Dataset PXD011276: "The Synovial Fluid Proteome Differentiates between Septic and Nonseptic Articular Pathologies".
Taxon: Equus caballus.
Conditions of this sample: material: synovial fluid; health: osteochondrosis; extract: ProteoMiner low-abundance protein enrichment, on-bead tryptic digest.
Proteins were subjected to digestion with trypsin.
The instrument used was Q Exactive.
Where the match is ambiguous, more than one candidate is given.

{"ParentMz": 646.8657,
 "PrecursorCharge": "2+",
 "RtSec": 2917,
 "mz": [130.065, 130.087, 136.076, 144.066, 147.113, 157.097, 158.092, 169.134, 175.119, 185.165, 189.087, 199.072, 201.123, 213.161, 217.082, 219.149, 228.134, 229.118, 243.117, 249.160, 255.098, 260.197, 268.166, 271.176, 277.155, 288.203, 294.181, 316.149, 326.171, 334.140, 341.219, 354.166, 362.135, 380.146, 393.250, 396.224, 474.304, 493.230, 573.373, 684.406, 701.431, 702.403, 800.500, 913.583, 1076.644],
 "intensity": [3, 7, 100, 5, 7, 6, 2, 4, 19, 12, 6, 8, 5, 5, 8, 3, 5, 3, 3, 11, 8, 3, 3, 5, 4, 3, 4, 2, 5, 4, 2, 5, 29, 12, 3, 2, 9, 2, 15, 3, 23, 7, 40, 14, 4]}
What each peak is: 175.119 = y(1) +R | 288.203 = y(2) +I | 474.304 = y(4) +SV | 573.373 = y(5) +V | 701.431 = y(6) +Q | 800.500 = y(7) +V | 913.583 = y(8) +I | 1076.644 = y(9) +Y | 217.082 = b(2) +DT | 380.146 = b(3) +Y | 493.230 = b(4) +I | 158.092 = y(1)-NH3 | 271.176 = y(2)-NH3 | 684.406 = y(6)-NH3 | 199.072 = b(2)-H2O | 362.135 = b(3)-H2O | 189.087 = a(2) | 185.165 = int IV-CO | 213.161 = int IV | 228.134 = int VQ | 249.160 = int YI-CO | 277.155 = int YI | 341.219 = int IVQ | 136.076 = immonium Y
Hits:
1) DTYIVQVSVIR (near certain, 99%)
Modifications: none
Monoisotopic mass: 1291.7136 Da
Precursor error: +2.5 ppm
Explained intensity: 79%
Bonds covered: 8 of 10
Order taken from the database: D1-T2, S8-V9